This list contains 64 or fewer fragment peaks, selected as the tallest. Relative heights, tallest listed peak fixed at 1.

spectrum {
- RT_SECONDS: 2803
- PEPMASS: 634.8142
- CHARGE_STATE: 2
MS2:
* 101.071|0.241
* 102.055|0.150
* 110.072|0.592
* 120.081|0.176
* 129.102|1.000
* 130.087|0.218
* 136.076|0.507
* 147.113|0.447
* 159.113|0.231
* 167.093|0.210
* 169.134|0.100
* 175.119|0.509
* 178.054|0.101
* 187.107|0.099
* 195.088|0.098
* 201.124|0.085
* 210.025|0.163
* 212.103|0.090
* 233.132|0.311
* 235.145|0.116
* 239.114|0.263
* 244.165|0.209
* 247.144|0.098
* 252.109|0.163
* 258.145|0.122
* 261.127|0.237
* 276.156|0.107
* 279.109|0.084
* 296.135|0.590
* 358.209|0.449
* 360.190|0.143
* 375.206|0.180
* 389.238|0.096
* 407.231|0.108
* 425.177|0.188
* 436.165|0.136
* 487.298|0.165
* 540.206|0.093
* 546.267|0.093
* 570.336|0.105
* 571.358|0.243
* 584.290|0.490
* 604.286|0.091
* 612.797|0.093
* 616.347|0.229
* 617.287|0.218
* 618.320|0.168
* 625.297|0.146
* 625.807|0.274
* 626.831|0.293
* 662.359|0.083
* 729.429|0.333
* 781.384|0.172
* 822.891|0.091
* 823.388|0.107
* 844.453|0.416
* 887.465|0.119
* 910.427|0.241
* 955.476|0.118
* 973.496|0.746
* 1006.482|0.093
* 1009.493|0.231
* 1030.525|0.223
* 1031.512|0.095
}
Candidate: TH[Carbamidomethyl]EDIEAQIR
Posterior probability: 0.75
Alternative assignments: none in contention
Matched peaks:
101.071,immonium Q
102.055,immonium E
110.072,immonium H
175.119,y1+
296.135,b2+
425.177,b3+
487.298,y4+
540.206,b4+
584.290,y9++
616.347,y5+
625.807,precursor-H2O++
729.429,y6+
844.453,y7+
973.496,y8+

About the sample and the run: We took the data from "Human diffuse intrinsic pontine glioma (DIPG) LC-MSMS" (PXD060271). Organism of origin: Homo sapiens. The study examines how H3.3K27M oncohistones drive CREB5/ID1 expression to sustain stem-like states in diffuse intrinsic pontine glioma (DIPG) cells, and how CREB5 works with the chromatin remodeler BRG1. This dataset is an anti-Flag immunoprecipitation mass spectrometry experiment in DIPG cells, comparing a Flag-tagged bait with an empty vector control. For digestion, trypsin was used. Instrument = Q Exactive HF; fragmentation = HCD.